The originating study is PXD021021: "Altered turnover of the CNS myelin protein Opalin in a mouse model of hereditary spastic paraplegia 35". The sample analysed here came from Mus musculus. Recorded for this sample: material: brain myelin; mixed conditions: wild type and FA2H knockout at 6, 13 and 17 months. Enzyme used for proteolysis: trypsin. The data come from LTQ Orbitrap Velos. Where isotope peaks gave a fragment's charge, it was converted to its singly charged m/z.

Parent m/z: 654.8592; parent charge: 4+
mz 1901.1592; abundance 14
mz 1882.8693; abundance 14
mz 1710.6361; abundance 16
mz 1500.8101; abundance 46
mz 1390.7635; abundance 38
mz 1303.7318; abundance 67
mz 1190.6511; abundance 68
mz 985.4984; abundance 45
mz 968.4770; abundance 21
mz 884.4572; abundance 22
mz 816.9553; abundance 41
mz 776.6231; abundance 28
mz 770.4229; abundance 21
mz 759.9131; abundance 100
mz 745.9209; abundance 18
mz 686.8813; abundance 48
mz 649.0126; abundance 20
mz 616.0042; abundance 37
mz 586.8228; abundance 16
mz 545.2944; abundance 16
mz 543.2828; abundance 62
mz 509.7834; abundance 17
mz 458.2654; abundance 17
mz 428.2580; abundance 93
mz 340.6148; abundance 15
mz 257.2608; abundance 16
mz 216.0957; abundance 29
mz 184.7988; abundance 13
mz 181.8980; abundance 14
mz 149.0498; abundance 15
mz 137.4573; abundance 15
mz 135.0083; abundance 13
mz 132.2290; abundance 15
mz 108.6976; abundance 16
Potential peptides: {"(tmt)-K(tmt)AC(pam)ADATLSQITNNIDPVGR": 0.99}
Mods: a TMT 6/10/11-plex tag on the N-terminus, a TMT 6/10/11-plex tag on K1 and propionamide on C3; Elemental formula: C105[13C]8H192N30[15N]2O36S; Calculated mass: 2615.4107 Da; Cleavages seen: 9 of 19; Protein's organism: Mus musculus; Observed mass: 2615.408 Da; Residues whose order the peaks leave open: K1-D5, A6-T7, N13-I15, P17-R20
Labelled peaks: 428.2580 -> y4 | 543.2828 -> y5 | 884.4572 -> y8 | 985.4984 -> y9 | 509.7834 -> b5^2 | 1190.6511 -> b7 | 1303.7318 -> b8 | 1390.7635 -> b9 | 759.9131 -> b10^2 | 968.4770 -> y9-NH3 | 586.8228 -> b7-H2O^2 | 686.8813 -> b9-H2O^2 | 1500.8101 -> b10-H2O | 216.0957 -> int SQ